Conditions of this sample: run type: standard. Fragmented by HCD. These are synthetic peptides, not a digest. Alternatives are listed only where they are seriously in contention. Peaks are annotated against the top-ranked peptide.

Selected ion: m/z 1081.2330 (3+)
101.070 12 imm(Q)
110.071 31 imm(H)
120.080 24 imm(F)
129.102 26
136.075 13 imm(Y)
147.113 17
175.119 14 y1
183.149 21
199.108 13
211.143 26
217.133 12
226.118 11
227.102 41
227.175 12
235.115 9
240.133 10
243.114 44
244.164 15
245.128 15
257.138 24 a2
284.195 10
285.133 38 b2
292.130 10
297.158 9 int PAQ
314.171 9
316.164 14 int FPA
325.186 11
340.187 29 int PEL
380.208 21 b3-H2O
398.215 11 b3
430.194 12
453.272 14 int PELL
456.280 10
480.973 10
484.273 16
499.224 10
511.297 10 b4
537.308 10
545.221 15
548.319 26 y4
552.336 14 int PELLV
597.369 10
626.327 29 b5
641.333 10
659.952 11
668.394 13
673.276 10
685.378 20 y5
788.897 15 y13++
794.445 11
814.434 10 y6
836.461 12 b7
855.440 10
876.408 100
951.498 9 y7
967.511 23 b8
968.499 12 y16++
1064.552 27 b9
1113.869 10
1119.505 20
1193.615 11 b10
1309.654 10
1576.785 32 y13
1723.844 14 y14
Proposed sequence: HFLLDPLMPELLVFPAQTDLHEHPLYR
Certainty: 99%
Alternatives: none in contention
Mods: none | Elemental formula: C153H229N37O39S | Calculated monoisotopic mass: 3240.6794 Da | Precursor error: -0.7 ppm | Explained intensity: 46% | Cleavages seen: 16 of 26 | Neutral mass: 3240.677 Da